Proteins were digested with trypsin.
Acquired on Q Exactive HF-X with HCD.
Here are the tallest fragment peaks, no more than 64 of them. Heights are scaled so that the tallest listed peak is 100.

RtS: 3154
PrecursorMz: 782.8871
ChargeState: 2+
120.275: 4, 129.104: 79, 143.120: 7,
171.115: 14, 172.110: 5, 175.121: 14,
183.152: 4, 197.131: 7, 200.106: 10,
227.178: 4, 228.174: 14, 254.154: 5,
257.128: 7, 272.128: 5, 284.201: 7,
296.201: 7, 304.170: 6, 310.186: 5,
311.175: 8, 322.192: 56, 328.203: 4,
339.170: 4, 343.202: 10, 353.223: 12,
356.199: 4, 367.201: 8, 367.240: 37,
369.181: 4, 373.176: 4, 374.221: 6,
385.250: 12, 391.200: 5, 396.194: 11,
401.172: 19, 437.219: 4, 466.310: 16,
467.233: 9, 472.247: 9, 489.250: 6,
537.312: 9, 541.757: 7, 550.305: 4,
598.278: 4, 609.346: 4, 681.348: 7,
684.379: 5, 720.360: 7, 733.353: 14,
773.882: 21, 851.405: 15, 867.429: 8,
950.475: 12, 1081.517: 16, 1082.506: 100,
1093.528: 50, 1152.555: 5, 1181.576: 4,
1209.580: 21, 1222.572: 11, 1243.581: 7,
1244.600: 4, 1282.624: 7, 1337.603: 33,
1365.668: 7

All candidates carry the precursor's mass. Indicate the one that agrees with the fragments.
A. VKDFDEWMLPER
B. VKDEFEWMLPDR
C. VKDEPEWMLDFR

VKDEPEWMLDFR (C). Tally of matched b and y ions: 6 for A, 8 for B and 14 for C.

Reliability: 0.99
Peak annotations:
mz,ion
175.121,y1
228.174,b2
322.192,y2
343.202,b3
373.176,int(KDE)
437.219,y3
472.247,b4
550.305,y4
681.348,y5
733.353,y11(2+)
773.882,parent-18(2+)
867.429,y6
1093.528,y8
1222.572,y9
1243.581,b10
1337.603,y10
Likely co-fragmented peptide: QAGVGAMVMSEISER (2+, m/z 782.89): b2 200.106, b3 257.128, b4 356.199, y3 391.200, y6 720.360, y7 851.405, y8 950.475, y9 1081.517, y10 1152.555, y11 1209.580, y13 1365.668